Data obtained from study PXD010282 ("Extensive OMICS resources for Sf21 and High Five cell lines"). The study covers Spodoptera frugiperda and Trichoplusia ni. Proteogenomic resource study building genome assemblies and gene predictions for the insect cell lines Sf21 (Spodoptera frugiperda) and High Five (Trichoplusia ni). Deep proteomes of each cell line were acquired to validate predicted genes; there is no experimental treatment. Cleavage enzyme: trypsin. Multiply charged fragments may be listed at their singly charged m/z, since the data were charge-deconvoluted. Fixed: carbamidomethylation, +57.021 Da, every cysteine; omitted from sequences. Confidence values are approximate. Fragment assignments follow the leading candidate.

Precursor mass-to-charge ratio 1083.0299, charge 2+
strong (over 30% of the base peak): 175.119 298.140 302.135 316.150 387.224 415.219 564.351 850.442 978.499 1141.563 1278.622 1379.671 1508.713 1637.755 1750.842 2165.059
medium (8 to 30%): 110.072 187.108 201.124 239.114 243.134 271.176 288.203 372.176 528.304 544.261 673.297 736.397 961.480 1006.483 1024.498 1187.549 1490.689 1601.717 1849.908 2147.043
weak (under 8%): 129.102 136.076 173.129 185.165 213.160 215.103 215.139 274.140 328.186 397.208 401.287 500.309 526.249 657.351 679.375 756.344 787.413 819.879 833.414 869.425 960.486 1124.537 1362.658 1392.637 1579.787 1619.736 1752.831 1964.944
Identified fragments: 175.119 (y1+) | 288.203 (y2+) | 401.287 (y3+) | 564.351 (y4+) | 679.375 (y5+) | 736.397 (y6+) | 850.442 (y7+) | 978.499 (y8+) | 1141.563 (y9+) | 1278.622 (y10+) | 1379.671 (y11+) | 1508.713 (y12+) | 1637.755 (y13+) | 1750.842 (y14+) | 1849.908 (y15+) | 1964.944 (y16+) | 201.124 (b2+) | 316.150 (b3+) | 415.219 (b4+) | 528.304 (b5+) | 657.351 (b6+) | 1024.498 (b9+) | 1187.549 (b10+) | 1601.717 (b14+) | 271.176 (y2-NH3+) | 833.414 (y7-NH3+) | 960.486 (y8-H2O+) | 961.480 (y8-NH3+) | 1124.537 (y9-NH3+) | 1619.736 (y13-H2O+) | 298.140 (b3-H2O+) | 397.208 (b4-H2O+) | 869.425 (b8-H2O+) | 1006.483 (b9-H2O+) | 173.129 (a2+) | 387.224 (a4+) | 500.309 (a5+) | 2165.059 (precursor+) | 185.165 (internal-VL-CO) | 187.108 (internal-DV-CO) | 213.160 (internal-VL) | 215.103 (internal-DV) | 215.139 (internal-LE-CO) | 239.114 (internal-TH) | 243.134 (internal-LE) | 302.135 (internal-SDV) | 328.186 (internal-DVL) | 372.176 (internal-LEE) | 110.072 (immonium H) | 136.076 (immonium Y)
Top candidate: ISDVLEETHYQNGDYIIR
How sure: 99%
Alternative assignments: none
Modified residues: none | Monoisotopic mass: 2164.0437 Da | Intensity explained: 92% | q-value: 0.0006 | Observed mass: 2164.045 Da | Residues the ladder does not order: I1-S2